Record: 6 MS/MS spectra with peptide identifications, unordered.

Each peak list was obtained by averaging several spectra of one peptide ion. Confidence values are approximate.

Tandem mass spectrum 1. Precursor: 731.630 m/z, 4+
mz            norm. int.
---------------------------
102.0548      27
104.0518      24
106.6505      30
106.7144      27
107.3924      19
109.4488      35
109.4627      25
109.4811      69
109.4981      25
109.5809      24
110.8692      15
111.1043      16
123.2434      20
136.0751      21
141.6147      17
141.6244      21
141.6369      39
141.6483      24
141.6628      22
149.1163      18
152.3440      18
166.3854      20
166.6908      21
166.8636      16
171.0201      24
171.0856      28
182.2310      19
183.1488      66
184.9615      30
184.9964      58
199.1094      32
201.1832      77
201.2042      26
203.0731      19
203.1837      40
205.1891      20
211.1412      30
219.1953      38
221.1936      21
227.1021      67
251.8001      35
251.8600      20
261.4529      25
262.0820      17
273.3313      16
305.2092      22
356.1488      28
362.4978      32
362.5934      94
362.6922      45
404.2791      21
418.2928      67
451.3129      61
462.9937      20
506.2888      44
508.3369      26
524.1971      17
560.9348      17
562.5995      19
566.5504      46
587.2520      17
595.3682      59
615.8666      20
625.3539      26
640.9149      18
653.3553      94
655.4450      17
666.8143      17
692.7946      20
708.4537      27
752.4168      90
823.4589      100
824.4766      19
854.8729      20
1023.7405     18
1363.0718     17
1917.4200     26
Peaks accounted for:
y1 +K[iTRAQ8plex]	451.3129
y2 +G	508.3369
y3 +S	595.3682
y4 +L	708.4537
b3 +[iTRAQ8plex]-GSG	506.2888
b4 +F	653.3553
b5 +V	752.4168
b6 +A	823.4589
a4	625.3539
internal PEE	356.1488
immonium E	102.0548
immonium M	104.0518
cleaved tag	305.2092
Best match: [iTRAQ8plex]-GSGFVAFATPEEATEAMSQLSGK[iTRAQ8plex]
Posterior probability: 0.90
Other contenders: none

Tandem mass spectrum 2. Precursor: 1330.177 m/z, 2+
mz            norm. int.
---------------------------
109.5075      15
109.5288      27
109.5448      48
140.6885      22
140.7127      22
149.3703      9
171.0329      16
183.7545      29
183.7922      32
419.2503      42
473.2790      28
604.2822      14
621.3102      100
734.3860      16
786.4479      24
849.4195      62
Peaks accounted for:
y4	473.2790
y7 +IAE	786.4479
b1 +[iTRAQ8plex]-N	419.2503
b3 +SD	621.3102
b4 +I	734.3860
b5 +D	849.4195
b3-NH3	604.2822
Best match: [iTRAQ8plex]-NSDIDPQEAQQTLEIAEANLR
Posterior probability: 0.90
Other contenders: none

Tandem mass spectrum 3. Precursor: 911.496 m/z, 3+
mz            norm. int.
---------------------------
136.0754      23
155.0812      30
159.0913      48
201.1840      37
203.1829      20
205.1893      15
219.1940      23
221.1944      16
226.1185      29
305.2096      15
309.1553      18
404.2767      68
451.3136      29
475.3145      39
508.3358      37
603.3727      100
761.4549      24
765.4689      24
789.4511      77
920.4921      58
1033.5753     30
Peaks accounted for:
y1 +K[iTRAQ8plex]	451.3136
y2 +G	508.3358
y5 +GSI	765.4689
b1 +[iTRAQ8plex]-V	404.2767
b2 +A	475.3145
b3 +Q	603.3727
b4 +W	789.4511
b5 +M	920.4921
b6 +L	1033.5753
a4	761.4549
internal PG	155.0812
internal PGA	226.1185
immonium Y	136.0754
immonium W	159.0913
cleaved tag	305.2096
Best match: [iTRAQ8plex]-VAQWMLQVPGATSYMGSIGK[iTRAQ8plex]
Posterior probability: 0.90
Other contenders: none

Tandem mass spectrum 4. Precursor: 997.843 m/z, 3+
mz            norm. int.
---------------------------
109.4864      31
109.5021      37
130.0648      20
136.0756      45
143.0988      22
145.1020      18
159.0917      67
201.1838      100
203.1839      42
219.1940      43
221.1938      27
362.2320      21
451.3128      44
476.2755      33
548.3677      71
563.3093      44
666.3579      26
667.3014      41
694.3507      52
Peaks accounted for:
y1 +K[iTRAQ8plex]	451.3128
y2 +P	548.3677
b1 +[iTRAQ8plex]-G	362.2320
b2 +N	476.2755
b3 +S	563.3093
b4 +M	694.3507
a4	666.3579
immonium Y	136.0756
immonium W	159.0917
Best match: [iTRAQ8plex]-GNSMWNQLSVASGTLYEWDPK[iTRAQ8plex]
Posterior probability: 0.90
Other contenders: none

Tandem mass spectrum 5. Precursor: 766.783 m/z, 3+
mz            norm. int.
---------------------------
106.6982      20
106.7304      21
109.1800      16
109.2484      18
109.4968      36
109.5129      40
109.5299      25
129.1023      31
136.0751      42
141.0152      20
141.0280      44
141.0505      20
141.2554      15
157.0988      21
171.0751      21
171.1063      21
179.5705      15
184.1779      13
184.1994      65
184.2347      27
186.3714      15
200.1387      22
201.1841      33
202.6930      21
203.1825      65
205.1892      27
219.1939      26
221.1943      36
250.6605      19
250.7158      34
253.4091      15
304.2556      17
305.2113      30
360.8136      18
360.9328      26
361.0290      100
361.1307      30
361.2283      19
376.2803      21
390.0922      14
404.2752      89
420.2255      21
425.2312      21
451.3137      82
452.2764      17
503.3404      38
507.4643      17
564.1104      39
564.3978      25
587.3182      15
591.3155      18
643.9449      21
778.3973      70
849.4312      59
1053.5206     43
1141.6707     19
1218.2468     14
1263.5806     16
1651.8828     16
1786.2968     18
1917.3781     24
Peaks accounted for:
y1 +K[iTRAQ8plex]	451.3137
y2 +L	564.3978
b1 +[iTRAQ8plex]-V	404.2752
b2 +V	503.3404
b4 +C[Carbamidomethyl]D	778.3973
b5 +A	849.4312
b7 +FG	1053.5206
a1	376.2803
cleaved tag	305.2113
Best match: [iTRAQ8plex]-VVC[Carbamidomethyl]DAFGVNLIELLK[iTRAQ8plex]
Posterior probability: 0.99
Other contenders: none

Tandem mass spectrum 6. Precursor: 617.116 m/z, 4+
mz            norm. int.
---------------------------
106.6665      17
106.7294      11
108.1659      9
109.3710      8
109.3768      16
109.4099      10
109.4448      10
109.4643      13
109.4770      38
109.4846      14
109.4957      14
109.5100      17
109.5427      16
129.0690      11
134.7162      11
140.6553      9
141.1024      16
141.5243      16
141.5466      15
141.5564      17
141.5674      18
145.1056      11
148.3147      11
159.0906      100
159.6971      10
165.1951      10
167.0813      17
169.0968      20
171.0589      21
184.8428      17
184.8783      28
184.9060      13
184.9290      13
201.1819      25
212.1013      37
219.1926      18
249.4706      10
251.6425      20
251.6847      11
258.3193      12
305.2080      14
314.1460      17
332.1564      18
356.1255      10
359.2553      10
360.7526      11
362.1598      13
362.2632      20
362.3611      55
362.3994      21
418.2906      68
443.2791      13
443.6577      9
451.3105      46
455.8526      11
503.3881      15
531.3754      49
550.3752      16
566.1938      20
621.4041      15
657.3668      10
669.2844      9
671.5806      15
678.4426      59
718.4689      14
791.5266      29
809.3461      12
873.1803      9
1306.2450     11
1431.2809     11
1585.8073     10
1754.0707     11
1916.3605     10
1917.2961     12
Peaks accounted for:
y1 +K[iTRAQ8plex]	451.3105
y2 +V	550.3752
y3 +A	621.4041
y4 +P	718.4689
b1 +[iTRAQ8plex]-L	418.2906
b2 +L	531.3754
b3 +F	678.4426
b4 +L	791.5266
a2	503.3881
internal PSF-H2O	314.1460
internal PSF	332.1564
immonium W	159.0906
cleaved tag	305.2080
Best match: [iTRAQ8plex]-LLFLWPNPSFIDPAVK[iTRAQ8plex]
Posterior probability: 0.99
Other contenders: none

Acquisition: Organism: Arabidopsis thaliana. Ions fragmented via HCD.